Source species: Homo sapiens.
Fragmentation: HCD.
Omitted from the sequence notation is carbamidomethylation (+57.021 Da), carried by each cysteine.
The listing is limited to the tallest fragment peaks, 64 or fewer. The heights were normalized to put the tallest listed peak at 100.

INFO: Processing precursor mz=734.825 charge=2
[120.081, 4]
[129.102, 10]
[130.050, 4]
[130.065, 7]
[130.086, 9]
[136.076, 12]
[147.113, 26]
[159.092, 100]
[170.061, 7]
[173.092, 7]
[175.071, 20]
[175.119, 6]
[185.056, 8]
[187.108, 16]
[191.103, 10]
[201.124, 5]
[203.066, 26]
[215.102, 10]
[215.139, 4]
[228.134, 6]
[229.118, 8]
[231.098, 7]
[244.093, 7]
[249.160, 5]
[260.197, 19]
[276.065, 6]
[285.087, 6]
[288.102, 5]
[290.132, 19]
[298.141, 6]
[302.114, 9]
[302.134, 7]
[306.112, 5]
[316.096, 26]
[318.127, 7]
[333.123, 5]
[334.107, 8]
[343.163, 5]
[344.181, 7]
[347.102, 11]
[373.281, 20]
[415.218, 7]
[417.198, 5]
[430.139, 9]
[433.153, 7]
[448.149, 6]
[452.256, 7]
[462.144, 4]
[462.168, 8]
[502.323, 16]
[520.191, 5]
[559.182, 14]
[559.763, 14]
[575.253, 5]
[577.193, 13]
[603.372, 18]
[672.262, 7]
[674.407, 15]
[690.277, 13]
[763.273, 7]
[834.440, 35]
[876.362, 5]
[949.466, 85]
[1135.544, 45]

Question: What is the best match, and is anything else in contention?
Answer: DSMWDCATELLK
Posterior probability: 99%

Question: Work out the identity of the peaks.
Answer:
y1-H2O: 129.102
y1-NH3: 130.086
y1: 147.113
imm W: 159.092
int. AT: 173.092
a2: 175.071
b2-H2O: 185.056
b2: 203.066
int. TE: 231.098
y2: 260.197
int. DC: 276.065
int. MW-CO: 290.132
int. WD: 302.114
int. ATE: 302.134
a3: 306.112
b3-H2O: 316.096
int. MW: 318.127
int. CAT: 333.123
b3: 334.107
int. TEL: 344.181
int. DCA: 347.102
y3: 373.281
int. ATEL: 415.218
int. MWD: 433.153
int. DCAT: 448.149
int. WDC: 462.144
int. CATE: 462.168
y4: 502.323
b4: 520.191
y9-NH3++: 559.763
y5: 603.372
y6: 674.407
y7: 834.440
y8: 949.466
y9: 1135.544

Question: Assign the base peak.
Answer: Peak m/z 159.092 -> imm W: the immonium ion of tryptophan.

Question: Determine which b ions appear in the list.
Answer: b2, b3 and b4.

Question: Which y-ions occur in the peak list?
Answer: y1, y2, y3, y4, y5, y6, y7, y8 and y9.

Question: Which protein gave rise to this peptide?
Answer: Cohesin subunit SA-2 (STAG2, Q8N3U4), residues 482 to 493.